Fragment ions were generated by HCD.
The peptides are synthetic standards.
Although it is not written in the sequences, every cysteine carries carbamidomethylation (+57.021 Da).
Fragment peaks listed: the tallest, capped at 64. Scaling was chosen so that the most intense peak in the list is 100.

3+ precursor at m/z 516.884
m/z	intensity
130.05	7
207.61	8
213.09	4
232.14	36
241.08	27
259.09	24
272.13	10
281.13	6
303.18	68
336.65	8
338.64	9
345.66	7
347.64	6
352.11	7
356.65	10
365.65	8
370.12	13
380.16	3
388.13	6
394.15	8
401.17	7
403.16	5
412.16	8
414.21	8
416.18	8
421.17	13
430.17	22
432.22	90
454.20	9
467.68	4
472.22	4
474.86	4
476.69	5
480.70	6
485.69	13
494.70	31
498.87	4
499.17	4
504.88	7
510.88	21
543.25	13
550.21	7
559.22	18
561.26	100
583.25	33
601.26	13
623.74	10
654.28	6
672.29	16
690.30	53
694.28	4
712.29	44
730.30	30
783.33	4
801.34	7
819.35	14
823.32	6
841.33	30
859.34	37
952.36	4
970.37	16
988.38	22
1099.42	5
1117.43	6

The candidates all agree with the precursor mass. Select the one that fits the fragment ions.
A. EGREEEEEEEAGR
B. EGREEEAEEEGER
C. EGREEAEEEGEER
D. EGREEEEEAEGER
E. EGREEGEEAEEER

EGREEEEEEEAGR, option A.

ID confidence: 0.99
Fragment matches:
y4-H2O 2+	207.61
y2	232.14
internal-EE-H2O	241.08
internal-EE	259.09
y5-H2O 2+	272.13
y5 2+	281.13
y3	303.18
y6-H2O 2+	336.65
y6 2+	345.66
b6-H2O 2+	356.65
b6 2+	365.65
internal-EEE-H2O	370.12
internal-EEE	388.13
y7-H2O 2+	401.17
y4-H2O	414.21
b7-H2O 2+	421.17
b7 2+	430.17
y4	432.22
b4-H2O	454.20
b4	472.22
b8-H2O 2+	485.69
b8 2+	494.70
precursor-H2O 3+	510.88
y5-H2O	543.25
b9-H2O 2+	550.21
b9 2+	559.22
y5	561.26
b5-H2O	583.25
b5	601.26
b10 2+	623.74
y6-H2O	672.29
y6	690.30
b6-H2O	712.29
b6	730.30
y7-H2O	801.34
y7	819.35
b7-H2O	841.33
b7	859.34
b8-H2O	970.37
b8	988.38
b9-H2O	1099.42
b9	1117.43